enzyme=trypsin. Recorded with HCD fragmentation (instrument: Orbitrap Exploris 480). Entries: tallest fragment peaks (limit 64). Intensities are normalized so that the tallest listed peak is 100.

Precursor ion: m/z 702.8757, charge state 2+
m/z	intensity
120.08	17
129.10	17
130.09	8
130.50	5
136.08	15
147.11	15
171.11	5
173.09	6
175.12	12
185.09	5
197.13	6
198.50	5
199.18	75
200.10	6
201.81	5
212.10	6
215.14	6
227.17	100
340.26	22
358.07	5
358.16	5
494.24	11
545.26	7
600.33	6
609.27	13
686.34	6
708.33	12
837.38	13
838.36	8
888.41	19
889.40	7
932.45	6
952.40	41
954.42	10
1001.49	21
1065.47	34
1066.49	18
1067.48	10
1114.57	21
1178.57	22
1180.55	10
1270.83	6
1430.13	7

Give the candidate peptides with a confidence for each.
{"IIILDEVDAM[Oxidation]TR": "firm"}

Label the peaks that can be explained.
y1 (175.12); y4 (494.24); y5 (609.27); y6 (708.33); y7 (837.38); y8 (952.40); y9 (1065.47); y10 (1178.57); b2 (227.17); b3 (340.26); y5-CH4SO (545.26); y9-CH4SO (1001.49); y10-CH4SO (1114.57); a2 (199.18)

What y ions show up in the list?
y1, y4, y5, y6, y7, y8, y9 and y10.

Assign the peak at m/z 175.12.
m/z: 175.12 | Ion: y1 | Description: the last residue (R), charge 1+

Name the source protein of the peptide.
Replication factor C subunit 4 (rfc-4, P53016), residues 121 to 132.

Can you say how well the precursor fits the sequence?
The calculated value is m/z 702.8738, and the resulting error is +2.7 ppm.